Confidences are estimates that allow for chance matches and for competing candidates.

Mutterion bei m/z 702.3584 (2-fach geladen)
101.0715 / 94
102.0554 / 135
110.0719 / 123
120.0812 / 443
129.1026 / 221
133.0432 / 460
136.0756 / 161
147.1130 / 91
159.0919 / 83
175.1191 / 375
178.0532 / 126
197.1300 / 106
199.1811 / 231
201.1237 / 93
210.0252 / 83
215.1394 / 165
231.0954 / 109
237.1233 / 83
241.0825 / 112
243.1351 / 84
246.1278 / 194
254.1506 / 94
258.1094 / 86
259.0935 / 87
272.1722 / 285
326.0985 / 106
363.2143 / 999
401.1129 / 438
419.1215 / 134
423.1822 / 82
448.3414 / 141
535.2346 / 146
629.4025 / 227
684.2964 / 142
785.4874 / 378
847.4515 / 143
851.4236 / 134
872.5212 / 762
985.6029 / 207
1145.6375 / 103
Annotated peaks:
y1 +R: 175.1191
y5: 629.4025
y7 +GV: 785.4874
y8 +S: 872.5212
y9 +L: 985.6029
y10 +C(+57.02): 1145.6375
b2 +EE: 259.0935
b3 +C(+57.02): 419.1215
b2-H2O: 241.0825
b3-H2O: 401.1129
a1: 102.0554
a2: 231.0954
C(cam) immonium: 133.0432
Leading candidate: EEC(+57.02)LSGVLELVR (confidence 0.90)
Modified residues: carbamidomethylation on C3
Elemental formula: C59H102N16O21S
Theoretical neutral mass: 1402.7126 Da
Share of listed intensity explained: 43%
Neutral mass: 1402.702 Da
Order taken from the database: G6-V7, L8-V11

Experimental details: Organism of origin: Homo sapiens. Recorded for this sample: material: colon tissue; method: LC-MS/MS, Q Exactive HF. Proteolytic enzyme: trypsin. Frag. method: HCD.